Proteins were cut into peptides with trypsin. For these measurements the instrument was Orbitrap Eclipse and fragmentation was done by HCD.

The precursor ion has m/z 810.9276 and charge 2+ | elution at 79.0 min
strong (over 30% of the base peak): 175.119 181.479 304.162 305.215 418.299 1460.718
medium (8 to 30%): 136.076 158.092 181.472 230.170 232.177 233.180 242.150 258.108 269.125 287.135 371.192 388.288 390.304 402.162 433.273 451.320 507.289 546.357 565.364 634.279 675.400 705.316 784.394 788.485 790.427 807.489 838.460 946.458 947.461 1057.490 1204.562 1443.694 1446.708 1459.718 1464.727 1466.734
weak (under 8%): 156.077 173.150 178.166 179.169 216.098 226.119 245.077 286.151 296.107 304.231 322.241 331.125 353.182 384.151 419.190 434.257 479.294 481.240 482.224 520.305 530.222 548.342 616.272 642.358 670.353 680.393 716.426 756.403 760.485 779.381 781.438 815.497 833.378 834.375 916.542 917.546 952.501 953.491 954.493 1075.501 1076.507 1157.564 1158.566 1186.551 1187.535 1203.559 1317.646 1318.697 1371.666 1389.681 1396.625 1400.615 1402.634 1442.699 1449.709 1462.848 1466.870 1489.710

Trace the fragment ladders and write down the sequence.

A neutral mass of 1619.841 Da follows from the precursor at m/z 810.9276 with charge 2+.

y ions in order from the C-terminus, measured from water plus a proton (19.018):
y1 175.119: +156.101 = R
y2 304.162: +129.043 = E
y3 419.190: +115.028 = D
y5 634.279: +215.089 = a gap that could be N + T, or Q + S
y6 705.316: +71.037 = A
y7 833.378: +128.062 = Q
y8 946.458: +113.080 = L/I
y9 1075.501: +129.043 = E
y10 1203.559: +128.058 = Q
How far from the last y ion to MH+? 417.29 = L/I with the terminal +304.21

b fragments, read from the N-terminus, starting with one proton (1.007):
b1 418.299: +417.292 = L/I with the terminal +304.21
b2 546.357: +128.058 = Q
b3 675.400: +129.043 = E
b4 788.485: +113.085 = L/I
b5 916.542: +128.057 = Q

From these steps alone: (tmtpro)-LQELQA[gap 215.089]DER. Read L as L or I.

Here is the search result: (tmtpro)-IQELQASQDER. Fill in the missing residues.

215.089 Da is SQ, whose residues add up to 215.091.
Peptide mass: 1619.844 Da (calculated).

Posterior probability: 0.99
Assigned peaks:
175.119	y1
304.162	y2
419.190	y3
634.279	y5
705.316	y6
833.378	y7
946.458	y8
1075.501	y9
1203.559	y10
418.299	b1
546.357	b2
675.400	b3
788.485	b4
916.542	b5
158.092	y1-NH3
286.151	y2-H2O
287.135	y2-NH3
402.162	y3-NH3
530.222	y4-NH3
616.272	y5-H2O
1057.490	y9-H2O
390.304	a1
760.485	a4
331.125	int(SQD)
353.182	int(QEL-H2O)
371.192	int(QEL)
305.215	whole tag
917.546	b5 isotope